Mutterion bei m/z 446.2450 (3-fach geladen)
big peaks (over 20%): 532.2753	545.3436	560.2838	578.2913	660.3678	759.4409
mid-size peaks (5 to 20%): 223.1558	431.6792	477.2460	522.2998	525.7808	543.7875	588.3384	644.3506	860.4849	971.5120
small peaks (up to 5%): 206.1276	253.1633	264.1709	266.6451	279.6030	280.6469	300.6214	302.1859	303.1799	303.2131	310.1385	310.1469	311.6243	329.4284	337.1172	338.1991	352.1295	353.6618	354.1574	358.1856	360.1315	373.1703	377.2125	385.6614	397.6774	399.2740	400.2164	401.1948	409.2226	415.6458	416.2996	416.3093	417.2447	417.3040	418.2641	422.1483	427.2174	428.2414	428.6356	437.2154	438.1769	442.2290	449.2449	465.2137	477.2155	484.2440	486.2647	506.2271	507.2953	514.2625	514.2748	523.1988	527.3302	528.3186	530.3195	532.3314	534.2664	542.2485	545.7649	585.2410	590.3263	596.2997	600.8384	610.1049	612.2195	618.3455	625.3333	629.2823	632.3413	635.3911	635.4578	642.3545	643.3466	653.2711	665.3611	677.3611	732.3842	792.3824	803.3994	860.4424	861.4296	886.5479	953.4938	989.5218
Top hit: unidentified
Observed mass: 1335.713 Da

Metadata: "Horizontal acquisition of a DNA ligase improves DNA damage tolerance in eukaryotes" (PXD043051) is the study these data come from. Biological source: Adineta vaga. Experimental condition: material: whole animal soluble protein extract. Proteins were cut into peptides with trypsin. The mass spectrometer used for acquisition was timsTOF Pro.